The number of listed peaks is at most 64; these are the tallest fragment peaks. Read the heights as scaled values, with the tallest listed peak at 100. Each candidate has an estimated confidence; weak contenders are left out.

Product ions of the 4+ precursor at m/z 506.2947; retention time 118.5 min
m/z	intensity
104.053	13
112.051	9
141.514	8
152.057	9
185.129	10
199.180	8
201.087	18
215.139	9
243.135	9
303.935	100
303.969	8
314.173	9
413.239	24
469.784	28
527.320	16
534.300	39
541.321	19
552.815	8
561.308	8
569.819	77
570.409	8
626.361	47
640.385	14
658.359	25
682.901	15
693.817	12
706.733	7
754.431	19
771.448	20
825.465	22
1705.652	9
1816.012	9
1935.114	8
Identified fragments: 541.321: y4, 640.385: y5 +V, 754.431: y6 +N, 825.465: y7 +A, 413.239: y7^2, 469.784: y8^2 +I, 534.300: y9^2 +E, 569.819: y10^2 +A, 626.361: y11^2 +L, 682.901: y12^2 +L, 215.139: b2 +LT, 527.320: b5 +QLA, 658.359: b6 +M, 771.448: b7 +L, 561.308: y10-NH3^2, 185.129: int(LA), 201.087: int(AE), 243.135: int(EI), 314.173: int(LAE), 104.053: Imm-M
Suggested sequence: LTQLAMLLAEIANVTHRK (99%)
Modified residues: none
Bonds covered: 11 of 17
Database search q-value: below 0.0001
Protein match: Protein angel homolog 2 (Angel2, Q8K1C0)
Location: 322-339
Precursor neutral mass: 2021.150 Da
Residues the ladder does not order: L1-T2, Q3-A5, T15-K18

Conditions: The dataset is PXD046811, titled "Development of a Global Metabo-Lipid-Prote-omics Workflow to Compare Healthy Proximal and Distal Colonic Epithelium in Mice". Organism(s): Mus musculus. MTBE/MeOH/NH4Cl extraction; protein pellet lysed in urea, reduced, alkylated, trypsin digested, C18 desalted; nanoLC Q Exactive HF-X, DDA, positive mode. Conditions of this sample: genotype: wild type; health: healthy. Proteins were subjected to digestion with trypsin. Measured on Q Exactive HF-X (HCD).